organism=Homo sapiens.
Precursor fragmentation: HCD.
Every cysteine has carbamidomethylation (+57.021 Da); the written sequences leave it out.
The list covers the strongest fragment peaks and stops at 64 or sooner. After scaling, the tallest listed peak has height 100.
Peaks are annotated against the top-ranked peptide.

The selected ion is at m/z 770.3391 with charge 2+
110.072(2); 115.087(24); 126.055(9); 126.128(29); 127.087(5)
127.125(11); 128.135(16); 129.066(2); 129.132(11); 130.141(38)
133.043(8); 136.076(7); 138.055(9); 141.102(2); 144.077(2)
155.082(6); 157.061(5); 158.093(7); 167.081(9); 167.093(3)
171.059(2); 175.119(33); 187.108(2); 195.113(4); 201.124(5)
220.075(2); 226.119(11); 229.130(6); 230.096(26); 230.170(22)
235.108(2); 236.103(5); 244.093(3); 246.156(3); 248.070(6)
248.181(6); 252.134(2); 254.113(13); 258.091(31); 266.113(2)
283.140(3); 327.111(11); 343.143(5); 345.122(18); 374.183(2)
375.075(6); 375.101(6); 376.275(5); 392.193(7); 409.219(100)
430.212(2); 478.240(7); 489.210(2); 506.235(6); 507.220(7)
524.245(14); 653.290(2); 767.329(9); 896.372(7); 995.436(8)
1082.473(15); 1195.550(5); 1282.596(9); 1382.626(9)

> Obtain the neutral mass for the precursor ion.
Applying (m/z − 1.00728) × 2 yields 1538.664 Da.

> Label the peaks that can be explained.
409.22 y3; 175.12 y1; 258.09 b2; 230.10 a2; 345.12 b3; 1082.47 y9; 524.25 y4; 327.11 b3-H2O; 1282.60 y11; 767.33 y6; 133.04 immonium C(cam); 995.44 y8; 158.09 y1-NH3; 507.22 y4-NH3; 136.08 immonium Y; 392.19 y3-NH3; 896.37 y7; 248.07 internal CS; 506.24 y4-H2O; 229.13 y2-NH3; 1195.55 y10; 201.12 internal SL; 244.09 internal EN; 246.16 y2; 187.11 internal SV; 220.08 internal CS-CO; 235.11 internal YA; 653.29 y5

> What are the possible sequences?
PCSLSVENEN(deam)YAR
Est. probability: 99%

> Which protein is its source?
Mucin-5B (MUC5B, Q9HC84), residues 607 to 619.

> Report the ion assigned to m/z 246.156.
Identity of m/z 246.156: y2 - the last 2 residues (AR), charge 1+.

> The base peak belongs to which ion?
The ion at m/z 409.219 is y3, corresponding to the last 3 residues (YAR), charge 1+.

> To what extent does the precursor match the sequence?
-2.3 ppm, based on a calculated m/z of 770.3408.